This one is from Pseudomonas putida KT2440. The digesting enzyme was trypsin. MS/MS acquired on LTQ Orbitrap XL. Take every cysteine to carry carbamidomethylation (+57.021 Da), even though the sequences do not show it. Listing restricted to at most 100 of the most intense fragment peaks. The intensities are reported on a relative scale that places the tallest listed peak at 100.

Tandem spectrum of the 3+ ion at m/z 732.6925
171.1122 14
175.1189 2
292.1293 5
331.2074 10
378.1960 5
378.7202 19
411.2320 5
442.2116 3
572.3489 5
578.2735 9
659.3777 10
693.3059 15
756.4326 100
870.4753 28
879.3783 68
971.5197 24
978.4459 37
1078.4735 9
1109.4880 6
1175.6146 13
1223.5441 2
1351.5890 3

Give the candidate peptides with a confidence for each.
#1 YQKGDNDSLGFTNPSQLGVR: 99%

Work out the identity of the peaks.
y7 = 756.4326; y8 = 870.4753; y9 = 971.5197; y7^2 = 378.7202; y11 = 1175.6146; y6 = 659.3777; y3 = 331.2074; b10 = 1078.4735; b2 = 292.1293; y5 = 572.3489; y1 = 175.1189
Likely co-fragmented peptide: IGANMVWDAESSGK [z=2] - b2 = 171.1122; y4 = 378.1960; y6 = 578.2735; y7 = 693.3059; y8 = 879.3783; y9 = 978.4459; y10 = 1109.4880; y13 = 1351.5890